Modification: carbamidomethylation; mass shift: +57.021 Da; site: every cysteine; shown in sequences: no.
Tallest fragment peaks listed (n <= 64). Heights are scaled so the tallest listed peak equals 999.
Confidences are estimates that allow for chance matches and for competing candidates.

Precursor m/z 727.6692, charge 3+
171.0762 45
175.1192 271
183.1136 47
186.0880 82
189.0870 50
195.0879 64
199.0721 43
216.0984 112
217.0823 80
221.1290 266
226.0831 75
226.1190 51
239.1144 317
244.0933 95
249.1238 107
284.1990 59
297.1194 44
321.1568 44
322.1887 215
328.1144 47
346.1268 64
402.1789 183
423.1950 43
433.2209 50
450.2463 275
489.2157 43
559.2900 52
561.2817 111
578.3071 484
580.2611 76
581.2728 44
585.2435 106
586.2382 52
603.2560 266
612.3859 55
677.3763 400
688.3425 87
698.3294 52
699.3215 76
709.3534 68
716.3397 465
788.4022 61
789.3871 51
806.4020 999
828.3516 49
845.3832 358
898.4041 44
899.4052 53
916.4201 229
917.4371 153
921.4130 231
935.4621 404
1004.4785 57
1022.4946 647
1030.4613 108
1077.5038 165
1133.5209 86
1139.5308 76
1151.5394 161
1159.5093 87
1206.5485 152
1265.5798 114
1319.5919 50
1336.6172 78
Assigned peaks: 175.1192 y1; 322.1887 y2; 450.2463 y3; 578.3071 y4; 677.3763 y5; 935.4621 y7; 1022.4946 y8; 1151.5394 y9; 1265.5798 y10; 1336.6172 y11; 239.1144 b2; 402.1789 b3; 489.2157 b4; 603.2560 b5; 716.3397 b6; 845.3832 b7; 423.1950 b7++; 916.4201 b8; 1030.4613 b9; 1159.5093 b10; 580.2611 b10++; 433.2209 y3-NH3; 561.2817 y4-NH3; 788.4022 y6-H2O; 789.3871 y6-NH3; 1004.4785 y8-H2O; 1133.5209 y9-H2O; 1319.5919 y11-NH3; 585.2435 b5-H2O; 698.3294 b6-H2O; 828.3516 b7-NH3; 898.4041 b8-H2O; 921.4130 b16-H2O++; 688.3425 a6; 186.0880 internal AN; 189.0870 internal ES-CO; 199.0721 internal ES-H2O; 216.0984 internal NE-CO; 217.0823 internal ES; 226.0831 internal NE-H2O; 244.0933 internal NE; 328.1144 internal ESE-H2O; 346.1268 internal ESE
Best candidate: THYSNIEANESEEVQQFR
Match confidence: 0.99
Molecular formula: C92H137N27O35 | Calculated monoisotopic mass: 2179.9770 Da | Mass error: +4.0 ppm | Explained intensity: 72% | Cleavages seen: 15 of 17 | Species: Zalophus californianus | Neutral mass: 2179.986 Da | Order not fixed by the main ion series: T1-H2

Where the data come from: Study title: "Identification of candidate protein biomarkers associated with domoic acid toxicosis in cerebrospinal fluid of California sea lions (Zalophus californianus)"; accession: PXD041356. The specimen is from Zalophus californianus. Sample details: material: cerebrospinal fluid; setting: stranded animals in rehabilitation, collected post-mortem. Protease used: trypsin. Spectra were acquired on Orbitrap Fusion Lumos.